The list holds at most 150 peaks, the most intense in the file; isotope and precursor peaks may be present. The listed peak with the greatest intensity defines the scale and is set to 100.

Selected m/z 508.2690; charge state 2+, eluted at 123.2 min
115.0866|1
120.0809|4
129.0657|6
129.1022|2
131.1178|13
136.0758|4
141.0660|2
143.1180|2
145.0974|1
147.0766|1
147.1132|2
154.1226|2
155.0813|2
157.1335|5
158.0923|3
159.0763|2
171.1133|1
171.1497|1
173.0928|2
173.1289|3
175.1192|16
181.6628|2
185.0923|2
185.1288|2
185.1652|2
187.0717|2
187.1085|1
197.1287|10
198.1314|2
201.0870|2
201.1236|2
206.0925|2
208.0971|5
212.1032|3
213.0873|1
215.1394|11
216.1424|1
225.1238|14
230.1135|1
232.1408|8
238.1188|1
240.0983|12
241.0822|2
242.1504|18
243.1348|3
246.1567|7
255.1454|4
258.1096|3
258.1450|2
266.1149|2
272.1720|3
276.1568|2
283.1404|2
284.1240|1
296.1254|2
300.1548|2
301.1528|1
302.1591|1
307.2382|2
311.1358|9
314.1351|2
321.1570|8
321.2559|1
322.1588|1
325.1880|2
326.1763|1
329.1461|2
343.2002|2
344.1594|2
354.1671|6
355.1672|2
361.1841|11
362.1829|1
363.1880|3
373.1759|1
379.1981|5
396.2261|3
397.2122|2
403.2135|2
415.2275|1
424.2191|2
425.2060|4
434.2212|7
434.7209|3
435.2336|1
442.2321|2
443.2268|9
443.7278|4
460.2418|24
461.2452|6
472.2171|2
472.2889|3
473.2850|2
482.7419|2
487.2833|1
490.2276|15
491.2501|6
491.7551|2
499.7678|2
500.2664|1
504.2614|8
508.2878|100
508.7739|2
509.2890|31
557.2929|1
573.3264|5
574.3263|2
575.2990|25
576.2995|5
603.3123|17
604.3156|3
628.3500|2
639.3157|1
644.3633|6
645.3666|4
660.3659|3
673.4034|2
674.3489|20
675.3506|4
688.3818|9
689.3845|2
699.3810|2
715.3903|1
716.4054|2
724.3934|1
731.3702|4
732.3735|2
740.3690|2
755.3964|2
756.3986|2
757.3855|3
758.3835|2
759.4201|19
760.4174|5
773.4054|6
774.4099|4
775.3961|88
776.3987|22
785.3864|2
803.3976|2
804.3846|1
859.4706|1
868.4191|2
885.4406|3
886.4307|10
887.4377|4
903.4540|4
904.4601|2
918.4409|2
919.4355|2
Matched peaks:
- 147.1132: y1 +K
- 276.1568: y2 +E
- 363.1880: y3 +S
- 460.2418: y4 +P
- 573.3264: y5 +L
- 644.3633: y6 +A
- 773.4054: y7 +E
- 243.1348: b2 +EL
- 129.1022: y1-H2O
- 258.1450: y2-H2O
- 442.2321: y4-H2O
- 755.3964: y7-H2O
- 435.2336: y8-NH3++
- 225.1238: b2-H2O
- 354.1671: b3-H2O
- 425.2060: b4-H2O
- 215.1394: a2
- 216.1424: a2 isotope
- 355.1672: b3-H2O isotope
- 461.2452: y4 isotope
- 574.3263: y5 isotope
- 645.3666: y6 isotope
- 756.3986: y7-H2O isotope
- 774.4099: y7 isotope
Best candidate: ELEALPSEK
Assignment confidence: 99%
Not ruled out: none
Molecular formula: C44H74N10O17 | Calculated monoisotopic mass: 1014.5233 Da
Apparently also in the isolation window: LQTALEEGR, charge 2, m/z 508.77; its peaks: y1 175.1192, y2 232.1408, b2 242.1504, b3 343.2002, y3 361.1841, y4 490.2276, y5 603.3123, y6 674.3489, y7 775.3961, y8 903.4540

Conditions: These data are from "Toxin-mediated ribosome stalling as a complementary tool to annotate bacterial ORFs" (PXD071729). Sample source (organism): Mycobacterium tuberculosis H37Rv. Protease used: trypsin. Tandem mass spectra were obtained on Orbitrap Eclipse.